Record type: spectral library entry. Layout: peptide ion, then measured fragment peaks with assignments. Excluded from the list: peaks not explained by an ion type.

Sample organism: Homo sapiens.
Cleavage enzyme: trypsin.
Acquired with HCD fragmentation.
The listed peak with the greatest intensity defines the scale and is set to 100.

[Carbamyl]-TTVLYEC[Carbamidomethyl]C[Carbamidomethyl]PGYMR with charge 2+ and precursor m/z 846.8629
136.075 11 Imm-Y
173.128 10 int. TV-CO
175.119 31 y1+
201.123 11 int. TV
213.159 5 int. VL
228.098 100 b2-H2O+
246.108 21 b2+
249.159 4 int. LY-CO
277.156 3 int. LY
293.112 3 int. YE
306.159 18 y2+
317.183 17 a3+
318.145 9 int. PGY
327.166 83 b3-H2O+
345.177 98 b3+
376.220 4 int. VLY
406.199 3 int. LYE
453.142 4 int. YEC[Carbamidomethyl]
458.261 36 b4+
526.242 4 y4+
606.267 22 y5-NH3+
623.296 45 y5+
766.302 3 y6-NH3+
783.326 20 y6+
943.358 46 y7+
1055.386 3 y8-NH3+
1072.401 51 y8+
1235.469 78 y9+
1348.556 36 y10+
Conf.: very high, 99%